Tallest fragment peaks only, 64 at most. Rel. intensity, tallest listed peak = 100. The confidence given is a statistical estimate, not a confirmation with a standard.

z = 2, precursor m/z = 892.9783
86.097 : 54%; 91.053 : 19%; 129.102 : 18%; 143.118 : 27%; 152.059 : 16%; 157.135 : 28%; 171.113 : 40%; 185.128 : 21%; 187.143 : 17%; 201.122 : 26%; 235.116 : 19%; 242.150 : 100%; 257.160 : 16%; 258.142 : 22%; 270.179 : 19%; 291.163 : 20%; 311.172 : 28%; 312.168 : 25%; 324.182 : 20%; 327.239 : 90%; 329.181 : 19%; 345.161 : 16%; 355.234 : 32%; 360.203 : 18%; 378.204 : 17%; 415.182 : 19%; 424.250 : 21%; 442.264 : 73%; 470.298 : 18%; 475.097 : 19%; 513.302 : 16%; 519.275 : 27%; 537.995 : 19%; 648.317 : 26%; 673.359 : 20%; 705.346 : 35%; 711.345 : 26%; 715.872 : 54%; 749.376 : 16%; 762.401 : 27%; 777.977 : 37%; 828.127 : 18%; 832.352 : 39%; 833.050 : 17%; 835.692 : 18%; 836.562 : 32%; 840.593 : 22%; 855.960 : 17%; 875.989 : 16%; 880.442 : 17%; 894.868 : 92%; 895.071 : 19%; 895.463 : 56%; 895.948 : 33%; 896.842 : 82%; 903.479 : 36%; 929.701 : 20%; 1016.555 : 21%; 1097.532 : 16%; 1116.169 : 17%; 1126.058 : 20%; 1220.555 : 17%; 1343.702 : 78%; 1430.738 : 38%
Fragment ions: b3 242.15, a4 327.24, y13 1343.70, b5 442.26, y14^2+ 715.87, imm L/I 86.10, y14 1430.74, y9 903.48, b4 355.23, a2 157.14, y5 519.28, y6 648.32, int GLS 258.14, b5-18 424.25, b2 185.13, y10 1016.56, y3 291.16, int AGLS 329.18, int SPTE 415.18, y1-18 129.10
Peptide matches:
1. LAGLSPTEIAALELDSGK | very high
Modifications: none; Molecular formula: C78H133N19O28; Calculated monoisotopic mass: 1783.9567 Da; Error: -8.2 ppm; Share of listed intensity explained: 41%; Protein: Formylmethanofuran dehydrogenase subunit C (MEALZ_1270, G4SVI7); Observed mass: 1783.942 Da; Stretches of unproven order: L1-A2, P6-E8, A10-L12, L14-D15, S16-K18

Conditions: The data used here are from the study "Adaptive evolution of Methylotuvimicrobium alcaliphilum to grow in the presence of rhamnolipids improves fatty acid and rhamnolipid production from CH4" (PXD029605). The sample is from Methylotuvimicrobium alcaliphilum 20Z. Sample details: material: cells; medium: Pi medium with methane. Cleavage enzyme: trypsin. Measured on 6550 iFunnel Q-TOF LC/MS.